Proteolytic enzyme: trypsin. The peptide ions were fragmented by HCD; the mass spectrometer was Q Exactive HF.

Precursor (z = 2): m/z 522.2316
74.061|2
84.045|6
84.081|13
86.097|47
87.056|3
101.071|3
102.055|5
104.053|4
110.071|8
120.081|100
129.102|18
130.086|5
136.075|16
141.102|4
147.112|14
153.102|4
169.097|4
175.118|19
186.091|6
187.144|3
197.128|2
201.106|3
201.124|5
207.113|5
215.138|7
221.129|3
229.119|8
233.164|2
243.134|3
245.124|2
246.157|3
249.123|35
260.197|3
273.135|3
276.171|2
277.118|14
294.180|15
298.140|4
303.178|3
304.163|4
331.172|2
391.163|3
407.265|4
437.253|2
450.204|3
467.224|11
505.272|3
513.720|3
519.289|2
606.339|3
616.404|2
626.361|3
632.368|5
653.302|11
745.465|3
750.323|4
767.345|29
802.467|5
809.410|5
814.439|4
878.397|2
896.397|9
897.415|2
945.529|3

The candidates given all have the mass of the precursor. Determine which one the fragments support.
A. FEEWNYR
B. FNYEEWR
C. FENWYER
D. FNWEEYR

Answer: C (FENWYER). Ion types: b and y; matched: 4 for A, 2 for B, 8 for C and 3 for D.

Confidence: 99%
Assigned peaks: 175.118 = y1, 304.163 = y2, 467.224 = y3, 653.302 = y4, 767.345 = y5, 896.397 = y6, 277.118 = b2, 391.163 = b3, 450.204 = y3-NH3, 750.323 = y5-NH3, 249.123 = a2, 513.720 = precursor-NH3 2+, 84.045 = imm. E-H2O, 87.056 = imm. N, 102.055 = imm. E, 120.081 = imm. F, 136.075 = imm. Y